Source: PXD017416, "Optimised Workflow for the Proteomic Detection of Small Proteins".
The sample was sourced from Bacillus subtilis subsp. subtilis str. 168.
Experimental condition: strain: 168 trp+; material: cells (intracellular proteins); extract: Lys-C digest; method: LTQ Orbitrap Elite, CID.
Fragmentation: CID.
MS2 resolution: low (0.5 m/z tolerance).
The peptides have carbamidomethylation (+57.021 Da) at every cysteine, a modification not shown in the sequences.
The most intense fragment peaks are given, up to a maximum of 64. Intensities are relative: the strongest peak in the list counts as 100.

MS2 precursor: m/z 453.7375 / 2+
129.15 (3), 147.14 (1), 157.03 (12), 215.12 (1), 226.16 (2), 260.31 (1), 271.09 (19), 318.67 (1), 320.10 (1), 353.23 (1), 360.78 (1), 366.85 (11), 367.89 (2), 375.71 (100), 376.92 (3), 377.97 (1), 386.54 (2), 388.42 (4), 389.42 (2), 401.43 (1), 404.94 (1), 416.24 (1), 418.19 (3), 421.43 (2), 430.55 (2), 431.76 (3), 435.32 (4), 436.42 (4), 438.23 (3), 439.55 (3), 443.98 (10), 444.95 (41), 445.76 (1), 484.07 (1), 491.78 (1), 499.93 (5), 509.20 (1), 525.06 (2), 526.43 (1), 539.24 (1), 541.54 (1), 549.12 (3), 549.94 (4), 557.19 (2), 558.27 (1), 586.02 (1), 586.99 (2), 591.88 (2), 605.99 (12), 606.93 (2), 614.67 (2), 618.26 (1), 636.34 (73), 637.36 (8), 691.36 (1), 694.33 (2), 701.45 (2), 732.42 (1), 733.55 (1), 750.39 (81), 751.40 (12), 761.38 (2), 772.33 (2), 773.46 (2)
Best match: GVNPTGSFK
Confidence: very strong, 99%
Molecular formula: C40H63N11O13; Precursor error: -0.3 ppm; Explained intensity: 75%; Observed mass: 905.460 Da; Peptide ends: one end was not made by the enzyme
Ions assigned:
129.15 3 ?
147.14 1 ?
157.03 12 b2
215.12 1 ?
226.16 2 ?
260.31 1 ?
271.09 19 b3
318.67 1 ?
320.10 1 ?
353.23 1 ?
360.78 1 ?
366.85 11 y7-H2O^2+
367.89 2 ?
375.71 100 y7^2+
376.92 3 ?
377.97 1 ?
386.54 2 ?
388.42 4 ?
389.42 2 ?
401.43 1 ?
404.94 1 ?
416.24 1 ?
418.19 3 ?
421.43 2 ?
430.55 2 ?
431.76 3 ?
435.32 4 ?
436.42 4 ?
438.23 3 y4
439.55 3 ?
443.98 10 ?
444.95 41 precursor-H2O^2+
445.76 1 ?
484.07 1 ?
491.78 1 ?
499.93 5 ?
509.20 1 ?
525.06 2 ?
526.43 1 ?
539.24 1 ?
541.54 1 ?
549.12 3 ?
549.94 4 ?
557.19 2 ?
558.27 1 ?
586.02 1 ?
586.99 2 ?
591.88 2 ?
605.99 12 ?
606.93 2 ?
614.67 2 ?
618.26 1 ?
636.34 73 y6
637.36 8 y6 isotope
691.36 1 ?
694.33 2 ?
701.45 2 ?
732.42 1 ?
733.55 1 ?
750.39 81 y7
751.40 12 y7 isotope
761.38 2 ?
772.33 2 ?
773.46 2 ?